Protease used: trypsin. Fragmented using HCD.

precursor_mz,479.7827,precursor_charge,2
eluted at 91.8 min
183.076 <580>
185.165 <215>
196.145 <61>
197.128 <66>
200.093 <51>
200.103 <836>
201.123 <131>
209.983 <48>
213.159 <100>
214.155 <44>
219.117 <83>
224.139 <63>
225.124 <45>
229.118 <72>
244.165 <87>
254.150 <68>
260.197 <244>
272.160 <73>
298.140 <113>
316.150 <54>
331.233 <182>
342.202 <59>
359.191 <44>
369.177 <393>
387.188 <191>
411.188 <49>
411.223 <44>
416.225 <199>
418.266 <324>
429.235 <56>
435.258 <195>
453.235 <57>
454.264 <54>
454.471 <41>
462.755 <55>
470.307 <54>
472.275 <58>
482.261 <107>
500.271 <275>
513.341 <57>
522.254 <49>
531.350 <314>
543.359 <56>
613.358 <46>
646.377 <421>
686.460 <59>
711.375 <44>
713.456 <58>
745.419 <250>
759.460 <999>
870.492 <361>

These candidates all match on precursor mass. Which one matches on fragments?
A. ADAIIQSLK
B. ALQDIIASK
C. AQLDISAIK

Answer: C
In terms of matched b and y ions, the counts are 1 for A, 3 for B and 7 for C.

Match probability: 0.99
Annotation: 183.076 is b2-NH3, 200.103 is b2, 201.123 is y4-NH3++, 229.118 is int(LD), 254.150 is int(ISA-H2O), 260.197 is y2, 272.160 is int(ISA), 298.140 is int(DIS-H2O), 316.150 is int(DIS), 331.233 is y3, 342.202 is int(LDI), 387.188 is int(DISA), 411.188 is b4-NH3, 418.266 is y4, 429.235 is int(LDIS), 435.258 is y8-H2O++, 513.341 is y5-H2O, 531.350 is y5, 646.377 is y6, 759.460 is y7, 870.492 is y8-NH3